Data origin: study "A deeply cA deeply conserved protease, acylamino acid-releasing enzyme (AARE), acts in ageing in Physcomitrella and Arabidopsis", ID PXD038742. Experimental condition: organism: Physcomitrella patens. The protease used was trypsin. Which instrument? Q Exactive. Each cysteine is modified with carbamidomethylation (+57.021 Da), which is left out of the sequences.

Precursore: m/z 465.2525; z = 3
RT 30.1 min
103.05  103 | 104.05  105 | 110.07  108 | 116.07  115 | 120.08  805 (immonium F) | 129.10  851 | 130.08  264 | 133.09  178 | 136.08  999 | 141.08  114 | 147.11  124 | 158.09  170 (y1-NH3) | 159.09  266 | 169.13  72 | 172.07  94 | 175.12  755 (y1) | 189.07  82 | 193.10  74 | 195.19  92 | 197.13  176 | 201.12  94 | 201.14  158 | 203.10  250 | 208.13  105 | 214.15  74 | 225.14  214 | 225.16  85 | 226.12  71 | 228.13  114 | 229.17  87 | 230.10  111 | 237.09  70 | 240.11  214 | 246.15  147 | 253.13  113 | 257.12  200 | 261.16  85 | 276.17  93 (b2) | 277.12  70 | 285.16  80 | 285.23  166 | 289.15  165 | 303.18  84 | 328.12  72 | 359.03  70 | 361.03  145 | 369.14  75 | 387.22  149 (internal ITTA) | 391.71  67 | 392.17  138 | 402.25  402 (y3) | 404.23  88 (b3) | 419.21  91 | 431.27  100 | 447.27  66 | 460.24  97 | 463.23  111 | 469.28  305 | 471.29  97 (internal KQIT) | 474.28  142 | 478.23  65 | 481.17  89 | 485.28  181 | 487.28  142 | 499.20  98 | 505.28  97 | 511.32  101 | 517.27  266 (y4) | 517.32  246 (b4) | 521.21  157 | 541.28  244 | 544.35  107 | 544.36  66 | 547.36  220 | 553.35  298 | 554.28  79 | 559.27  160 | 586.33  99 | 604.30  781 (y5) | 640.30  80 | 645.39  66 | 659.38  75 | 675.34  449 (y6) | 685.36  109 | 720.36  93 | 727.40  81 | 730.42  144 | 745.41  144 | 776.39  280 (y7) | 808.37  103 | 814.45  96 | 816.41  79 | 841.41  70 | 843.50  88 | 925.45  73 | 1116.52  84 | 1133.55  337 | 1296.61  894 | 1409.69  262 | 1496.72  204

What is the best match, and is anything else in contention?
1. FKQITTASDNLR (confidence 99%)